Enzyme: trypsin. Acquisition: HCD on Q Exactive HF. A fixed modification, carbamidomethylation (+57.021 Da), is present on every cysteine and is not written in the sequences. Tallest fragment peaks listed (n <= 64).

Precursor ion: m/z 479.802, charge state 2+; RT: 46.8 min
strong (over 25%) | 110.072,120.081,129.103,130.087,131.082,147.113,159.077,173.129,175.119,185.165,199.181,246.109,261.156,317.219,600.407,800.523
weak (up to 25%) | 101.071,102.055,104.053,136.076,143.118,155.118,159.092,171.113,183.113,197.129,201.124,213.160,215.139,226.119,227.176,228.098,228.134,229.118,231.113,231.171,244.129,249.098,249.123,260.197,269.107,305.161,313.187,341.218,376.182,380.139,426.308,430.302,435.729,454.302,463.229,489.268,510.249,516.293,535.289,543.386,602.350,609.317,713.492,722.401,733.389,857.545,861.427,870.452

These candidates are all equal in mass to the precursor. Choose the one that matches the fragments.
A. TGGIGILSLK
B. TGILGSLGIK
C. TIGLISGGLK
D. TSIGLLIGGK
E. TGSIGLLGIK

TGSIGLLGIK, candidate E.

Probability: 99%
Fragment annotation:
ion	m/z
y6+	600.407
y1-H2O+	129.103
b2+	159.077
y1+	147.113
y8+	800.523
a2+	131.082
y1-NH3+	130.087
b3+	246.109
y3+	317.219
internal-GLLG	341.218
y4+	430.302
y7+	713.492
y9+	857.545
b3-H2O+	228.098
y2+	260.197
y5+	543.386